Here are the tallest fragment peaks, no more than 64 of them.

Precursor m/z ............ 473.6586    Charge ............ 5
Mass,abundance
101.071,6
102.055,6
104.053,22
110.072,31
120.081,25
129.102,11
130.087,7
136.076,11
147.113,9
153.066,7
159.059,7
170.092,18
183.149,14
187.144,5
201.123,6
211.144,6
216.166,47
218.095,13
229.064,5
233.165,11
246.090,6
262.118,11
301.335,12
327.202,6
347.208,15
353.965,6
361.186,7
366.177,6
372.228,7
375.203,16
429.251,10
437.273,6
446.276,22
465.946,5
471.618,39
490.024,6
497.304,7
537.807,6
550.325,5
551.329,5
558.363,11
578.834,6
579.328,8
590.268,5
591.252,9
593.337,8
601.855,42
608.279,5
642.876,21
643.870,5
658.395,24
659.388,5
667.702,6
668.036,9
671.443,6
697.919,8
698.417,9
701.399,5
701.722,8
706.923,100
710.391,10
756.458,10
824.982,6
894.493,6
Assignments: 101.071 [imm Q], 102.055 [imm E], 104.053 [imm M], 110.072 [imm H], 129.102 [y1-H2O], 130.087 [y1-NH3], 147.113 [y1], 183.149 [internal PL-CO], 211.144 [internal PL], 218.095 [a2], 229.064 [b2-NH3], 246.090 [b2], 366.177 [internal VEH], 437.273 [y7(2+)], 471.618 [y12(3+)], 550.325 [y14(3+)], 551.329 [y9(2+)], 593.337 [y15(3+)], 601.855 [y10(2+)], 658.395 [y11(2+)], 697.919 [y12-H2O(2+)], 698.417 [y12-NH3(2+)], 706.923 [y12(2+)], 756.458 [y13(2+)], 824.982 [y14(2+)]
Ranking:
  NMQNVEHVPLTLDRAMRLVK: firm, 99%
Modified residues: none
Molecular formula: C101H174N32O29S2
Calculated mass: 2363.2566 Da
Mass error: +0.0 ppm
Share of listed intensity explained: 50%
Source protein: Proteasome subunit beta type-1 (Psmb1, O09061)
Location: 184-203
Neutral mass: 2363.257 Da

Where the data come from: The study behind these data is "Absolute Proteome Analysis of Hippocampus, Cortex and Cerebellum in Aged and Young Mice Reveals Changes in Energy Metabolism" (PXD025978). The material is from Mus musculus. Cleavage enzyme: trypsin. MS instrument: Q Exactive HF | fragmentation: HCD.